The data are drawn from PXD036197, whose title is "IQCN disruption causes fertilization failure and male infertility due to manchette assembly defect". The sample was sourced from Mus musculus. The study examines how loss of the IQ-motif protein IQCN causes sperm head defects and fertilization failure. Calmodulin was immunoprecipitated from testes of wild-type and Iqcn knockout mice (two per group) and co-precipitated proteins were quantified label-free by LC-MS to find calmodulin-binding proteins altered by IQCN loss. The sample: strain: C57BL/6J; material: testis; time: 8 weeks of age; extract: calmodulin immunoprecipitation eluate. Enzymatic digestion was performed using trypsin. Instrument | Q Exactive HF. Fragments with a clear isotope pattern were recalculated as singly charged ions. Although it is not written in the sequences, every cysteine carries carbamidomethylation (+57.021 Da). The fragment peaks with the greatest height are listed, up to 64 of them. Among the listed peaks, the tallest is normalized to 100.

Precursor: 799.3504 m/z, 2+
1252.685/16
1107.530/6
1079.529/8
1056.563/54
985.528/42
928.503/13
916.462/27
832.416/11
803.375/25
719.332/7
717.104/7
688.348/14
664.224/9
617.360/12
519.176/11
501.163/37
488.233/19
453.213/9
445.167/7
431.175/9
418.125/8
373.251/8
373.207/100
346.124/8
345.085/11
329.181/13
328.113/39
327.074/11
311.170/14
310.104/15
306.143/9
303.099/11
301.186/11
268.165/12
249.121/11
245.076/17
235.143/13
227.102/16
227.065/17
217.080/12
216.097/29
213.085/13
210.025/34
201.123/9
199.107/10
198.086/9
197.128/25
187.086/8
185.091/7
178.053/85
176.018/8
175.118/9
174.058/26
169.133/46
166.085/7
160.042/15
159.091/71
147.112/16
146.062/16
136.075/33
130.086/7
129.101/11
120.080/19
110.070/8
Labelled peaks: 147.11 [y1 +K], 373.21 [y3 +PE], 488.23 [y4 +D], 688.35 [y6 +SL], 803.38 [y7 +D], 916.46 [y8 +I], 1079.53 [y9 +Y], 174.06 [b1 +[Acetyl]-M], 303.10 [b2 +E], 418.13 [b3 +D], 519.18 [b4 +T], 129.10 [y1-H2O], 130.09 [y1-NH3], 501.16 [b4-H2O], 664.22 [b5-H2O], 146.06 [a1], 328.11 [internal EDT-H2O], 346.12 [internal EDT], 431.18 [internal DSLD], 136.08 [immonium Y]
Match: [Acetyl]-MEDTYIDSLDPEK
Reliability: 99%
Not ruled out: none
Formula: C68H104N14O28S | Calculated mass: 1596.6865 Da | Precursor error: -0.2 ppm | Intensity explained: 36% | Cleavages seen: 10 of 12 | Observed mass: 1596.686 Da | Order taken from the database: S8-L9, P11-E12